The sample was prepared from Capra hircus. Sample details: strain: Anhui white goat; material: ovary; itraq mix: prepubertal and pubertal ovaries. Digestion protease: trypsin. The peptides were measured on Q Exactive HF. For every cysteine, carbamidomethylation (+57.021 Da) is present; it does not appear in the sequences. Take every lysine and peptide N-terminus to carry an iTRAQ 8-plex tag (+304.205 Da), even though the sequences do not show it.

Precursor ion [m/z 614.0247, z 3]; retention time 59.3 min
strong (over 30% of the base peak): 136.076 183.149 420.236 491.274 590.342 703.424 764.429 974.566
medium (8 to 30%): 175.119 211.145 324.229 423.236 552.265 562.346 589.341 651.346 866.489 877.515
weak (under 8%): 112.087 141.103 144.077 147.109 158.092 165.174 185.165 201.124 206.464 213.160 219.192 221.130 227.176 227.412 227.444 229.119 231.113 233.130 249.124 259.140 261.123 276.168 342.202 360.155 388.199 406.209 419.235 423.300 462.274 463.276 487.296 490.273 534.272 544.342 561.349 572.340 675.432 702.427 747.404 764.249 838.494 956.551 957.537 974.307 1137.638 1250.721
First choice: DAVIYPILVEFTR
Reliability: 90%
PTMs: only the fixed ones; Molecular formula: C80[13C]7H138N19[15N]O23; Calculated monoisotopic mass: 1839.0449 Da; Bond coverage: 11 of 12; Observed mass: 1839.052 Da; Order not shown by the fragments: V9-E10
Marked peaks: y1 (175.119) | y2 (276.168) | y3 (423.236) | y5 (651.346) | y6 (764.429) | y7 (877.515) | y8 (974.566) | y9 (1137.638) | y10 (1250.721) | b1 (420.236) | b2 (491.274) | b3 (590.342) | b4 (703.424) | b5 (866.489) | y1-NH3 (158.092) | y2-NH3 (259.140) | y3-NH3 (406.209) | y4-H2O (534.272) | y6-NH3 (747.404) | y8-H2O (956.551) | y8-NH3 (957.537) | b3-H2O (572.340) | a2 (463.276) | a3 (562.346) | a4 (675.432) | a5 (838.494) | int PI-CO (183.149) | int VI-CO (185.165) | int VE-CO (201.124) | int PI (211.145) | int VI (213.160) | int FT-CO (221.130) | int IL (227.176) | int VE (229.119) | int FT-H2O (231.113) | int YP-CO (233.130) | int FT (249.124) | int YP (261.123) | int PIL (324.229) | int LVE (342.202) | imm(R-NH3) (112.087) | imm(Y) (136.076)